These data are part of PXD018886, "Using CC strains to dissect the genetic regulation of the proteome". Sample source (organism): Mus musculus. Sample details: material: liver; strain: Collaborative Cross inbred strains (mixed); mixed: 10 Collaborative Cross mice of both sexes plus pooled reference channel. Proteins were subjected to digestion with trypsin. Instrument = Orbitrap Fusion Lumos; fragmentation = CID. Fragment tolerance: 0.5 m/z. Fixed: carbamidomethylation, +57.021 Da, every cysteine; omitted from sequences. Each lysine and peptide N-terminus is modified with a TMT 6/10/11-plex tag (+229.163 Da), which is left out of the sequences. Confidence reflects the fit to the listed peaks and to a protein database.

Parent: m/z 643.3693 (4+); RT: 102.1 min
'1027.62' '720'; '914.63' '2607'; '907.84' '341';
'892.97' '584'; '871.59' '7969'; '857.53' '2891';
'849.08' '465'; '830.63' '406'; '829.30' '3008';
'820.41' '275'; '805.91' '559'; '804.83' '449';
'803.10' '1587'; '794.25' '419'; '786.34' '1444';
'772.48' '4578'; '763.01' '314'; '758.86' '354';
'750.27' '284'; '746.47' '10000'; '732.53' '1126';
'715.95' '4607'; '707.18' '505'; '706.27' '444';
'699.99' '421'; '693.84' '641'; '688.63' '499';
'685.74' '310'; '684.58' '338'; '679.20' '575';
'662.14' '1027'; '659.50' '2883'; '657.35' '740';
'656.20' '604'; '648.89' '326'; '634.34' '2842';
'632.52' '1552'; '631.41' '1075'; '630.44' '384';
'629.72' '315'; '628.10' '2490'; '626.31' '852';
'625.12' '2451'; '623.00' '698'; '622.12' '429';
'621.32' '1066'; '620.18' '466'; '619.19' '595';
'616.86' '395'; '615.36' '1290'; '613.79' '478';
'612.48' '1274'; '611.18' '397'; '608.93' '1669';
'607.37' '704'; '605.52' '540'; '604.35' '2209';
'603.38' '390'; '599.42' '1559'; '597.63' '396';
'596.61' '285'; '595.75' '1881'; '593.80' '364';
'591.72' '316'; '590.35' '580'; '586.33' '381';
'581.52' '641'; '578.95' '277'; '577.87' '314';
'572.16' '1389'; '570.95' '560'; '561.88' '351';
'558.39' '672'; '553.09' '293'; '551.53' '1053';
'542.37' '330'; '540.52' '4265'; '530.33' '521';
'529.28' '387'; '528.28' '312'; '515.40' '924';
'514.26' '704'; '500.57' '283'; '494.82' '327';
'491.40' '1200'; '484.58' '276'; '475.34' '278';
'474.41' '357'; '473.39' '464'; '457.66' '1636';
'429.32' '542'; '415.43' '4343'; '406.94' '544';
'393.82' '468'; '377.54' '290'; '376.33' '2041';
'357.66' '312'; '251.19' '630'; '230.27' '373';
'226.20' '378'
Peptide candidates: unassigned